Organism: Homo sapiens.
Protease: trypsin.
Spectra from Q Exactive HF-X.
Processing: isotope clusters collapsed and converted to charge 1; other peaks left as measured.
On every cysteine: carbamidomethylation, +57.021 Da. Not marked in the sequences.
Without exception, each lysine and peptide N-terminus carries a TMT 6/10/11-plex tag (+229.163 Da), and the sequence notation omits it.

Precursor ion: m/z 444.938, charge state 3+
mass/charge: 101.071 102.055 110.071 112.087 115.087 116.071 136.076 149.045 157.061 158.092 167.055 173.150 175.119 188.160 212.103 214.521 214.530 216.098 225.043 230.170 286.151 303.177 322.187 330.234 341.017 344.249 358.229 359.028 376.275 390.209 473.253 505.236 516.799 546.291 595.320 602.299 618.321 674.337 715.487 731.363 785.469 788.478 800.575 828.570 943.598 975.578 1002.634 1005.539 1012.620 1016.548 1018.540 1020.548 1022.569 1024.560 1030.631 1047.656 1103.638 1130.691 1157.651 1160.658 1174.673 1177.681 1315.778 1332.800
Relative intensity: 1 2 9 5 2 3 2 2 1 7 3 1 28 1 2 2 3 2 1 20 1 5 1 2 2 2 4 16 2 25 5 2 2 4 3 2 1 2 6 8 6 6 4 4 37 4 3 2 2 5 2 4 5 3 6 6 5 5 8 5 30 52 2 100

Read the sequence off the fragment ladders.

At charge 3+, a precursor m/z of 444.938 gives a neutral mass of 1331.792 Da.

y series read C-terminus first; origin at water plus a proton (19.018):
y1 175.119: +156.101 = R
y2 303.177: +128.058 = Q
y3 390.209: +87.032 = S
y4 505.236: +115.027 = D
y5 618.321: +113.085 = L/I
y6 975.578: +357.257 = K(+229.16)
Mass difference, last y ion to MH+: 357.22 = Q with the terminal +229.16

For the b series, read from the N-terminus and start from a proton (1.007):
b1 358.229: +357.222 = Q with the terminal +229.16
b2 715.487: +357.258 = K(+229.16)
b3 828.570: +113.083 = L/I
b4 943.598: +115.028 = D
b5 1030.631: +87.033 = S
From: last b ion; to: whole peptide (MH+ - H2O); difference: 284.16 = a gap (could be Q + R, in either order)

Match = QKLDSQR, mass (calc.) = 1331.793 Da. Caveat: nothing in these steps tells L from I.

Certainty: confident, 99%
Interpreted peaks:
101.071: imm Q
112.087: imm R-NH3
158.092: y1-NH3
175.119: y1
230.170: intact tag
286.151: y2-NH3
303.177: y2
330.234: a1
358.229: b1
390.209: y3
505.236: y4
618.321: y5
715.487: b2
800.575: a3
828.570: b3
943.598: b4
975.578: y6
1002.634: a5
1012.620: b5-H2O
1030.631: b5
1332.800: parent